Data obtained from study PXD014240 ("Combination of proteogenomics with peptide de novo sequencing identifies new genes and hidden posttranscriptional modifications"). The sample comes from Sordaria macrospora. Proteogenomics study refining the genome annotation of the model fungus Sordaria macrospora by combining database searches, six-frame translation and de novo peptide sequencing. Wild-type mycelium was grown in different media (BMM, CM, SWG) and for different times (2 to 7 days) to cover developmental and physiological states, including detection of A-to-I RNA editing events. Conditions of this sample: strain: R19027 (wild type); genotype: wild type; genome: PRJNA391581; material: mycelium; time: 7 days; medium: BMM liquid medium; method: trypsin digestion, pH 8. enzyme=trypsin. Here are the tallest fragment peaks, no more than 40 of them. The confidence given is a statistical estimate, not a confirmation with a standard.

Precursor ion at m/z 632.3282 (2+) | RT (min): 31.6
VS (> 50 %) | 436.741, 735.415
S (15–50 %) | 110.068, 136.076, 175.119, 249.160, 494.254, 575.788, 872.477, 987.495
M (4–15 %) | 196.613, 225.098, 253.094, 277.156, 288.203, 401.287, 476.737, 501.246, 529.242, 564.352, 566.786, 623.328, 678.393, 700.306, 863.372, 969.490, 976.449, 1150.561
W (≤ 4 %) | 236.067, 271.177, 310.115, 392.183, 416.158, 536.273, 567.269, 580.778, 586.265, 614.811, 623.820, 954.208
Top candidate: LYDHGNYLLR [very high, 99%]
Formula: C58H86N16O16 | Calculated mass: 1262.6408 Da | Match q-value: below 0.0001 | Protein: DNA ligase (SMACR_00082, A0A8S8ZKB7) | Measured neutral mass: 1262.642 Da
Peak annotations: {"y1": 175.119, "y2": 288.203, "y3": 401.287, "y4": 564.352, "y5": 678.393, "y6": 735.415, "y7": 872.477, "y7++": 436.741, "y8": 987.495, "y8++": 494.254, "y9": 1150.561, "y9++": 575.788, "b2": 277.156, "b3": 392.183, "b4": 529.242, "b5": 586.265, "b6": 700.306, "b7": 863.372, "b8": 976.449, "y2-NH3": 271.177, "y8-H2O": 969.490, "y9-H2O++": 566.786, "y9-NH3++": 567.269, "b9-H2O++": 536.273, "a2": 249.160, "a4": 501.246, "precursor-H2O++": 623.328, "precursor-NH3++": 623.820, "int. DH-CO": 225.098, "int. DH": 253.094, "int. DHG": 310.115, "int. YDH": 416.158, "imm Y": 136.076}